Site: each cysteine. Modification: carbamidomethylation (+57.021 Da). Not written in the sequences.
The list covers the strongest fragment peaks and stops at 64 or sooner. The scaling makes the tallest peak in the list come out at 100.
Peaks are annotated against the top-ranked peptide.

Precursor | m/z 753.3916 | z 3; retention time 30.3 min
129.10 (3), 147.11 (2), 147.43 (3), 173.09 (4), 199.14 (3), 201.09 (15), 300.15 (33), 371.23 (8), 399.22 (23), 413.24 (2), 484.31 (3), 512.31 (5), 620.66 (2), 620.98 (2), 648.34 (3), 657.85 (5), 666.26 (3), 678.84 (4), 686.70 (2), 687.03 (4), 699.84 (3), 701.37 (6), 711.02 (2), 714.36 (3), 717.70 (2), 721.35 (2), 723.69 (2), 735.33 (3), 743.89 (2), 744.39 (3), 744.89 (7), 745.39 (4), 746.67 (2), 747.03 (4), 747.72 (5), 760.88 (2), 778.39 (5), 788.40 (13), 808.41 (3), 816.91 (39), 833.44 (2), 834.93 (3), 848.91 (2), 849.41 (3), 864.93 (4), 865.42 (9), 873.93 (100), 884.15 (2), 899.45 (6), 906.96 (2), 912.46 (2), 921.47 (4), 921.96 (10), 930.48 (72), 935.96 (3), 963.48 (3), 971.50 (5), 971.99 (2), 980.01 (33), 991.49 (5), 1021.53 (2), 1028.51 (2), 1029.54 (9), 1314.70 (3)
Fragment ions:
mz,ion
873.93,y17++
930.48,y18++
816.91,y16++
300.15,b3
980.01,y19++
399.22,b4
201.09,b2
788.40,y15++
921.96,y18-NH3++
865.42,y17-NH3++
1029.54,y20++
371.23,a4
744.89,y14++
701.37,y13++
971.50,y19-NH3++
657.85,y12++
747.72,precursor-NH3+++
512.31,b5
921.47,y18-H2O++
864.93,y17-H2O++
687.03,y20+++ iso1
173.09,a2
129.10,y1-H2O
834.93,b17++
808.41,y16-NH3++
484.31,a5
1314.70,y12
199.14,VV internal
686.70,y20+++
833.44,y7
147.11,y1
Call: AEVVINGSSSPAVVDRSNESIK, probability 0.99
Elemental formula: C94H160N28O36
Intensity explained: 82%
Cleavages seen: 12 of 21
Neutral mass: 2257.153 Da
Residues the ladder does not order: A1-E2, P11-D15, R16-S17, N18-I21

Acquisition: Conditions of this sample: run type: standard. Fragmentation: HCD. No biological sample was used; the peptides were synthesised.